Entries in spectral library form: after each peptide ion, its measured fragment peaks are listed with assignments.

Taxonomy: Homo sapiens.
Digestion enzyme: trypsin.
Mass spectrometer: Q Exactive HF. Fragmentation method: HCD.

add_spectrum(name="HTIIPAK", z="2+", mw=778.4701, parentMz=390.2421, mzs=[147.099, 147.113, 149.024, 155.082, 156.077, 166.098, 167.093, 169.097, 175.119, 183.113, 187.108, 187.144, 193.109, 194.093, 195.088, 197.128, 200.139, 201.123, 211.119, 211.142, 215.139, 218.150, 221.103, 225.124, 227.176, 235.119, 239.114, 244.166, 290.162, 297.192, 302.852, 306.156, 306.192, 308.171, 315.202, 316.168, 316.211, 321.174, 324.203, 328.220, 334.187, 348.167, 352.197, 355.070, 381.236, 398.240, 407.207, 419.277, 421.255, 428.286, 437.286, 447.271, 465.282, 473.284, 491.293, 502.276, 520.290, 541.368, 544.326, 587.364, 615.362, 633.369, 642.419, 652.401], intensities=[3, 59, 2, 2, 4, 14, 2, 14, 4, 2, 4, 9, 3, 2, 13, 3, 5, 2, 8, 2, 16, 27, 8, 2, 2, 4, 61, 2, 19, 6, 2, 2, 12, 14, 100, 7, 9, 3, 2, 3, 20, 3, 40, 6, 11, 3, 2, 13, 2, 10, 12, 38, 59, 2, 2, 4, 2, 3, 2, 4, 8, 3, 7, 2], ann=["", "y1", "", "", "", "", "", "internal-PA", "", "", "", "internal-TI-CO", "", "", "", "internal-TI-H2O", "y2-H2O", "y2-NH3", "a2", "internal-IP", "internal-TI", "y2", "b2-H2O", "", "internal-II", "", "b2", "", "", "y3-H2O", "", "", "", "", "y3", "", "", "", "a3", "internal-TII", "b3-H2O", "", "b3", "", "precursor-H2O²⁺", "", "", "", "", "y4", "a4", "b4-H2O", "b4", "", "", "", "", "y5", "b5-H2O", "", "b6-H2O", "b6", "y6", ""])
Match confidence: near certain

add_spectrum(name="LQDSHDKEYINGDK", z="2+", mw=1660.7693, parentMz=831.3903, mzs=[147.113, 167.094, 195.089, 212.621, 225.097, 225.122, 242.451, 245.901, 253.093, 284.161, 294.153, 302.839, 310.115, 319.161, 372.151, 416.183, 420.370, 429.173, 430.177, 433.205, 530.244, 546.290, 581.266, 581.865, 597.324, 643.333, 709.346, 711.327, 712.347, 813.392, 822.885, 966.488, 987.968, 1081.501, 1116.462, 1344.606], intensities=[13, 8, 17, 100, 9, 12, 8, 8, 11, 17, 9, 12, 15, 17, 19, 9, 9, 23, 30, 23, 13, 15, 13, 9, 12, 9, 11, 11, 30, 24, 14, 16, 10, 13, 10, 10], ann=["y1", "", "", "", "", "b2-NH3", "", "", "", "", "", "", "", "y3", "", "y4-NH3", "", "", "", "y4", "", "y5", "b5", "", "", "", "y6", "", "", "", "precursor-NH3²⁺", "y8", "", "", "", ""])
Match confidence: near certain